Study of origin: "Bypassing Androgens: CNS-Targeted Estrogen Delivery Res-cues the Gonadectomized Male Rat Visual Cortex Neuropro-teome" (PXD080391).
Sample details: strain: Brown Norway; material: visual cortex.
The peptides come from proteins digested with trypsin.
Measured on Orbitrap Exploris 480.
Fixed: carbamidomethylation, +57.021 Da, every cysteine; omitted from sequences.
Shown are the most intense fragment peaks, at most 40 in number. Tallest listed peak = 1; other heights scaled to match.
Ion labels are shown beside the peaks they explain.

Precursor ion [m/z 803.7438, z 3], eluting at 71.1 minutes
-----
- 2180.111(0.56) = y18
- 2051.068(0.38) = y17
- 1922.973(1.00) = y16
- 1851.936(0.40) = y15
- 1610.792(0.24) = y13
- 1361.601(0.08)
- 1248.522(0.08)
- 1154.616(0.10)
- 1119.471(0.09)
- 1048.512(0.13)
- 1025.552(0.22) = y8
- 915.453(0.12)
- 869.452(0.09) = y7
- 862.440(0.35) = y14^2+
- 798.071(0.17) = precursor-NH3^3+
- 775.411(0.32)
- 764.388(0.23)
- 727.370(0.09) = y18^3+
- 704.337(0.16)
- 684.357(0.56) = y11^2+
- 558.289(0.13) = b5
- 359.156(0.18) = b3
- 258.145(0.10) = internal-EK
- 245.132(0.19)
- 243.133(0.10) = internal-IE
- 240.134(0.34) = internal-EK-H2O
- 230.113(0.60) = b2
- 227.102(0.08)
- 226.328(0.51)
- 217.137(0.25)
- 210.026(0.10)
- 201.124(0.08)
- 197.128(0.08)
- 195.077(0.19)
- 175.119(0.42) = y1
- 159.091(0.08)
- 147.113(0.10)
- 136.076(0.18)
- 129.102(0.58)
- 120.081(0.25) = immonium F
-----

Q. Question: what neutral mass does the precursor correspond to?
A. The value is 2408.210 Da, the product of (m/z − 1.00728) and 3.

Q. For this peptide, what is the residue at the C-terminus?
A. Arginine, symbol R.

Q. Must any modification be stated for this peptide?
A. None.

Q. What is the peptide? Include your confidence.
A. TQEKAQLQDLNDRFASFIER - 0.99